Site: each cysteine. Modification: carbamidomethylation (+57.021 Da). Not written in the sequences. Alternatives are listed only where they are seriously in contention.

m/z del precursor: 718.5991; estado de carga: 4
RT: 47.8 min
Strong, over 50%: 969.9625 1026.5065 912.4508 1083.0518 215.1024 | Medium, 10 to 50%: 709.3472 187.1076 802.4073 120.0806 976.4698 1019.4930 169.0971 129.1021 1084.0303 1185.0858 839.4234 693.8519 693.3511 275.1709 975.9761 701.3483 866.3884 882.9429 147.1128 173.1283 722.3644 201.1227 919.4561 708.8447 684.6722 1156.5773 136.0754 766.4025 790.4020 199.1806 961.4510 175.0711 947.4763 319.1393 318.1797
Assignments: 969.9625 y(16)²⁺, 1026.5065 y(17)²⁺, 912.4508 y(15)²⁺, 1083.0518 y(18)²⁺, 215.1024 b(2), 187.1076 a(2), 802.4073 y(13)²⁺, 120.0806 Imm-F, 129.1021 y(1)-H2O, 1185.0858 y(20)²⁺, 275.1709 y(2), 866.3884 y(7), 147.1128 y(1), 722.3644 y(18)³⁺, 684.6722 y(17)³⁺, 1156.5773 y(19)²⁺, 136.0754 Imm-Y, 790.4020 y(20)³⁺, 961.4510 y(16)-NH3²⁺, 175.0711 internal SS, 319.1393 internal NGF, 318.1797 internal GFL
Sequence: VDSSNGFLIDGYPREVKQGEEFEQK - 90%
Mods: none
Theoretical neutral mass: 2870.3723 Da
Explained intensity: 66%
Protein: Adenylate kinase isoenzyme 1 (Ak1, Q9R0Y5)
Residues: 84-108
Observed mass: 2870.367 Da

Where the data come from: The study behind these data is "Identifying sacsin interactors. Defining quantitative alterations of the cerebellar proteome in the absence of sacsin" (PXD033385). The study covers Homo sapiens and Mus musculus. Digestion enzyme: trypsin. Peptides were fragmented with HCD.